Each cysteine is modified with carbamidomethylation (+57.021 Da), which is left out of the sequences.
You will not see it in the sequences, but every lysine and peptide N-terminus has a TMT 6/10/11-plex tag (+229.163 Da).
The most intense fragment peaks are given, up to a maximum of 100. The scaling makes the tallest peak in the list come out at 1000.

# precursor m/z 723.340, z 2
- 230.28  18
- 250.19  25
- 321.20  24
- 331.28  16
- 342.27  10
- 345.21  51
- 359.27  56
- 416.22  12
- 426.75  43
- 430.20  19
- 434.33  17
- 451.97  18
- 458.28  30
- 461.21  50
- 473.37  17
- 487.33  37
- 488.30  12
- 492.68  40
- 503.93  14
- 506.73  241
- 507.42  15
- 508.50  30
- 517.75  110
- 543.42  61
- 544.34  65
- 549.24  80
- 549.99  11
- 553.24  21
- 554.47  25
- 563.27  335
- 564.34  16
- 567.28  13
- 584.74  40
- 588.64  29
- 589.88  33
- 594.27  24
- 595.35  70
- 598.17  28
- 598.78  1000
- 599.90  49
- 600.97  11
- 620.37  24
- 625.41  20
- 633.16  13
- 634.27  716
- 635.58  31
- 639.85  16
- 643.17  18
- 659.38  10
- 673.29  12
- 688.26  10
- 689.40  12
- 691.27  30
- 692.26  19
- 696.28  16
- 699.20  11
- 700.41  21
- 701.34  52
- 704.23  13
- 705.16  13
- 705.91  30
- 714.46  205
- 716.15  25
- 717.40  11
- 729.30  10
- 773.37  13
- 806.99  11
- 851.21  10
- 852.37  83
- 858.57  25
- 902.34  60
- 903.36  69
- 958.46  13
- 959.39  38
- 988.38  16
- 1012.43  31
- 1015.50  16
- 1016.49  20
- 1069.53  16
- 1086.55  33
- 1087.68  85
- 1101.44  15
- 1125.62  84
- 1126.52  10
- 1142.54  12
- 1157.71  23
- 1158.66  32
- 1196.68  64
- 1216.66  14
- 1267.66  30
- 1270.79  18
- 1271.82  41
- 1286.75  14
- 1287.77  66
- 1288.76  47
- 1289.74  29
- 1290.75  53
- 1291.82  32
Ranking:
1. DIHEQCLAAC | 99%
Elemental formula: C56[13C]4H97N16[15N]O20S2
Monoisotopic mass: 1444.6642 Da
Backbone bonds with an ion: 8 of 9
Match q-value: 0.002
Protein's organism: Paratrimastix pyriformis
Peptide ends: one end was not made by the enzyme
Fragment annotation: 250.19 -> y2 | 321.20 -> y3 | 594.27 -> y5 | 345.21 -> b1 | 458.28 -> b2 | 595.35 -> b3 | 852.37 -> b5 | 1012.43 -> b6 | 506.73 -> b6++ | 1125.62 -> b7 | 563.27 -> b7++ | 1196.68 -> b8 | 598.78 -> b8++ | 1267.66 -> b9 | 634.27 -> b9++ | 714.46 -> precursor-H2O++ | 1126.52 -> b7 iso1

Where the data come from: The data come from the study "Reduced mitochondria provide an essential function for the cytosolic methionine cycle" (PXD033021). The sample was prepared from Paratrimastix pyriformis. Proteins were digested with trypsin. The fragmentation method was CID, and the measurements were made on Orbitrap Fusion. Fragment masses are of low resolution, good to about 0.5 m/z.